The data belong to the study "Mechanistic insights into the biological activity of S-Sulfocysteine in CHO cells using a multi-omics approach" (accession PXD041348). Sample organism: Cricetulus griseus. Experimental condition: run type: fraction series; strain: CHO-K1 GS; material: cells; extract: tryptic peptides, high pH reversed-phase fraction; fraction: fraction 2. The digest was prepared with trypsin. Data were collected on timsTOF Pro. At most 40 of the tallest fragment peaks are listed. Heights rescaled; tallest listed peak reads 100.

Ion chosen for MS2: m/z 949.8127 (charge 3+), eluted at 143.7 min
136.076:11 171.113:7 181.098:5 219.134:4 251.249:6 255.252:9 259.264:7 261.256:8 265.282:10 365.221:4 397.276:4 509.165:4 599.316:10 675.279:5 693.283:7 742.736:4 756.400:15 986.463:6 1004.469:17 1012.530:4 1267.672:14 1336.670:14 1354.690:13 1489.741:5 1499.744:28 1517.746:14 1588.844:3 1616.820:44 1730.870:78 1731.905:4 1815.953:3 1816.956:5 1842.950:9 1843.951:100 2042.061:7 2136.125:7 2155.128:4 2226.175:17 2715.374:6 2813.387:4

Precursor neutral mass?
2846.416 Da, i.e. (m/z − 1.00728) × 3.

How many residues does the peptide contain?
23 residues long.

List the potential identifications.
* [+304.2071]-ADHQPLTEASYVNLPTIALC[+57.0215]NTD (high, 99%)

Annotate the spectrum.
imm(Y) at 136.076, y4 at 509.165, y6-H2O at 675.279, y6 at 693.283, b4 at 756.400, y9-H2O at 986.463, y9 at 1004.469, b16-H2O++ at 1012.530, b9 at 1267.672, b10-H2O at 1336.670, b10 at 1354.690, b11-H2O at 1499.744, b11 at 1517.746, b12 at 1616.820, b13 at 1730.870, a14 at 1815.953, a14 iso1 at 1816.956, b14 at 1843.951, b16 at 2042.061, b17 at 2155.128, b18 at 2226.175

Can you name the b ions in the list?
b4, b9, b10, b11, b12, b13, b14, b16, b17 and b18.

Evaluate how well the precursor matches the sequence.
With a calculated m/z of 949.8100, the error comes to +2.9 ppm.

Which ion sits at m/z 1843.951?
m/z: 1843.951 | Ion: b14 | Description: the first 14 residues (ADHQPLTEASYVNL), charge 1+